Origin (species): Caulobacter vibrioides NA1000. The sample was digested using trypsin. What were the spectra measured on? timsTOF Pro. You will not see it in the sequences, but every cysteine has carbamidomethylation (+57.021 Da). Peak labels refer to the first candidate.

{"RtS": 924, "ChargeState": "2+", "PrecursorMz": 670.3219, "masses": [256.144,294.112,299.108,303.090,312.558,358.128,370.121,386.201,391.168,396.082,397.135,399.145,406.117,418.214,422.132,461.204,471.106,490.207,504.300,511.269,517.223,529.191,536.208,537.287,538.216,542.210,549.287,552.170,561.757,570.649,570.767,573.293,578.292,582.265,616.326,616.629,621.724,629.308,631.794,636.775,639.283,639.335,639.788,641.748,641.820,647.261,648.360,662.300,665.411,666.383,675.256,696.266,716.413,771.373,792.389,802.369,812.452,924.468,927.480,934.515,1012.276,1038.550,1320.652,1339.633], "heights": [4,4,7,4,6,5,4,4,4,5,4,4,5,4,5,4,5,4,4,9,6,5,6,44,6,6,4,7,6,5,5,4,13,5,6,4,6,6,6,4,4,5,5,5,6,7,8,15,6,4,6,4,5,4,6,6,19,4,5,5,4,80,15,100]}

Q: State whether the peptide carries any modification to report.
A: No modification to report.

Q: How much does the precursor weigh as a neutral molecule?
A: The expression (m/z − 1.00728) × 2 evaluates to 1338.629 Da.

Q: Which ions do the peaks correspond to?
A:
b4: 399.145
y9-NH3++: 511.269
y5: 537.287
y11++: 641.820
a6: 647.261
y6-NH3: 648.360
b6: 675.256
y7: 812.452
y8-NH3: 924.468
y9: 1038.550
parent: 1339.633

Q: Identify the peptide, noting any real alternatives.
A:
1. GEDPEFKPHGAR [99%]

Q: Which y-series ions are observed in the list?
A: y5, y7, y9 and y11.

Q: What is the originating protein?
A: histidine kinase (CCNA_03027, A0A0H3CDR0), residues 208 to 219.

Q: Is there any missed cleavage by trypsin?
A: No missed sites.

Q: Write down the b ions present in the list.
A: b4 and b6.